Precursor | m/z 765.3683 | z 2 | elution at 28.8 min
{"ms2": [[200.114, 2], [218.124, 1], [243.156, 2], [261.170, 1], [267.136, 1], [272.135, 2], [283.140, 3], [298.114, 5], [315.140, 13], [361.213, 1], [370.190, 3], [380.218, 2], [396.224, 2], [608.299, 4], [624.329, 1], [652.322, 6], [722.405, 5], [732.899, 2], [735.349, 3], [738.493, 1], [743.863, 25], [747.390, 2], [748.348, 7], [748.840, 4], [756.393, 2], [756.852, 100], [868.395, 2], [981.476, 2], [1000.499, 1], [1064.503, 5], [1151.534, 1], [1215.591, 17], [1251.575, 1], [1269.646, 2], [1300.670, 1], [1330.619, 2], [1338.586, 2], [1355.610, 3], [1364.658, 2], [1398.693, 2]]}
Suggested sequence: [+43.0058]-RDPHLAC[+57.0215]VAYER
Conf.: 90%
PTMs: carbamylation on the N-terminus and carbamidomethylation on C7; Monoisotopic mass: 1528.7205 Da; Precursor error: +1.0 ppm; Neutral mass: 1528.722 Da
Ion assignments: b(1) at 200.114, b(2)-NH3 at 298.114, b(2) at 315.140, y(10)++ at 608.299, precursor-NH3++ at 756.852, y(7) at 868.395, y(8) at 981.476, y(10) at 1215.591, y(11) at 1330.619, b(11)-NH3 at 1338.586, b(11) at 1355.610

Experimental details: Sample from Homo sapiens. Proteins were digested with trypsin. Ion dissociation was performed by HCD.